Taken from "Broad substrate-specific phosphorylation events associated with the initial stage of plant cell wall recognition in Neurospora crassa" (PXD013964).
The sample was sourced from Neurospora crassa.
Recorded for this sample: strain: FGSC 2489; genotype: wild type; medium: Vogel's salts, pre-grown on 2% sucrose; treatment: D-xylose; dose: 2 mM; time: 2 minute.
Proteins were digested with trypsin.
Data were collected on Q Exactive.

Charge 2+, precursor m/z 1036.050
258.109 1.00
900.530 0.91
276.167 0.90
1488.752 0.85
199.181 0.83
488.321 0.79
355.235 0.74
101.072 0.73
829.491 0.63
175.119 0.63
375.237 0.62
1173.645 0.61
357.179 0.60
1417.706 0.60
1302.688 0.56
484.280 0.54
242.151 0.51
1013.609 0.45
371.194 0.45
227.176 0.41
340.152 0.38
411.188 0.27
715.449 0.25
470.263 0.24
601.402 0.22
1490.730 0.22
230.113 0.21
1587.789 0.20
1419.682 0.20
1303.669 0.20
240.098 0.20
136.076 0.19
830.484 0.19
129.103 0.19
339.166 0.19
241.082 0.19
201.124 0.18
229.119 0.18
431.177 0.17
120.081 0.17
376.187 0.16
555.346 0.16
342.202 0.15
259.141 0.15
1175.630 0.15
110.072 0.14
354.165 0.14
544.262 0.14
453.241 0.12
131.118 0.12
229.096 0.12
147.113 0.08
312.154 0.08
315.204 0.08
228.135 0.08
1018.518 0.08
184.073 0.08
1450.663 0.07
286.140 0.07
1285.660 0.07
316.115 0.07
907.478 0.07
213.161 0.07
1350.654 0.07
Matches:
1. LLQEVADEC[+57.0215]LANNILVTR - 0.99
PTMs: carbamidomethylation on C9; Formula: C88H151N25O30S; Explained intensity: 78%; Bond coverage: 16 of 17; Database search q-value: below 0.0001; Precursor neutral mass: 2070.085 Da
Annotation: y1 (175.119), y2 (276.167), y3 (375.237), y4 (488.321), y5 (601.402), y6 (715.449), y7 (829.491), y8 (900.530), y9 (1013.609), y10 (1173.645), y11 (1302.688), y12 (1417.706), y13 (1488.752), b2 (227.176), b3 (355.235), b4 (484.280), y2-17 (259.141), y11-17 (1285.660), a2 (199.181), VT internal (201.124), LV internal (213.161), NI internal (228.135), NN internal (229.096), EV internal (229.119), QE-28 internal (230.113), QE-18 internal (240.098), LQ internal (242.151), QE internal (258.109), VAD internal (286.140), ADE internal (316.115), QEV-18 internal (339.166), QEV internal (357.179), LQE internal (371.194), LQEV internal (470.263), immonium Q (101.072)